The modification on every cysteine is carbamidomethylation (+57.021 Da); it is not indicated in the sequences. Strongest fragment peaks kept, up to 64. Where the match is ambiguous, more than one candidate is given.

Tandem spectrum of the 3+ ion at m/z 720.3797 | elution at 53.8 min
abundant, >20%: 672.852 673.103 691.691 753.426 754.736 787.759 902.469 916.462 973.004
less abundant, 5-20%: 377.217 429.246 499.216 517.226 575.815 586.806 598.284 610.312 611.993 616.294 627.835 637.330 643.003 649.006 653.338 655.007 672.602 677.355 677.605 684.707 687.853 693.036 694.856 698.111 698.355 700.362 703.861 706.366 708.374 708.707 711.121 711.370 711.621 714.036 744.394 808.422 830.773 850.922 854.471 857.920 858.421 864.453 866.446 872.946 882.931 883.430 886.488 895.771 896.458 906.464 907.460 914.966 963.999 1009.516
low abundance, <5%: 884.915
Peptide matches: none found
Observed mass: 2158.117 Da

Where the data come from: Source species: Salmonella enterica subsp. enterica serovar Typhimurium str. LT2. Conditions of this sample: strain: LT2; treatment: DSSO cross-linker. Digestion: trypsin. Instrument: Orbitrap Fusion Lumos, CID.